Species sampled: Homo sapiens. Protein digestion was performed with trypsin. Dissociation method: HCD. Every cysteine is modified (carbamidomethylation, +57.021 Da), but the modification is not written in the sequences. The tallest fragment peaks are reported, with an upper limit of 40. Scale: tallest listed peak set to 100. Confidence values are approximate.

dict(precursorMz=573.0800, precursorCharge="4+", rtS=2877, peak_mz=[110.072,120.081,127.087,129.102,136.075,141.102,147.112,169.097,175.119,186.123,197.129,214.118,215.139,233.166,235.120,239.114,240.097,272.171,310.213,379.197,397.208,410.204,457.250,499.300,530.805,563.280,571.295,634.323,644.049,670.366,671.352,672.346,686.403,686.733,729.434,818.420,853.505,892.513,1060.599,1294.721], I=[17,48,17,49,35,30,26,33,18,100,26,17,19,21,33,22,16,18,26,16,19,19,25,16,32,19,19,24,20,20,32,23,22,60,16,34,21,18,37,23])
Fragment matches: 110.072 imm. H | 129.102 y1-H2O | 136.075 imm. Y | 147.112 y1 | 186.123 a2 | 214.118 b2 | 530.805 y9^2 | 853.505 y15^2 | 892.513 y7 | 1060.599 y9 | 1294.721 y11
Top hit: NVQQ(deam)IGILKPHPAYVQLLEK (possible) or NVQ(deam)QIGILKPHPAYVQLLEK (possible) or NVQQIGILKPHPAYVQLLEK isolated at M+1 (unlikely)
Protein match: DNA-directed RNA polymerase, mitochondrial (POLRMT, O00411) | Residues: 614-633 | Species: Homo sapiens | Precursor neutral mass: 2288.291 Da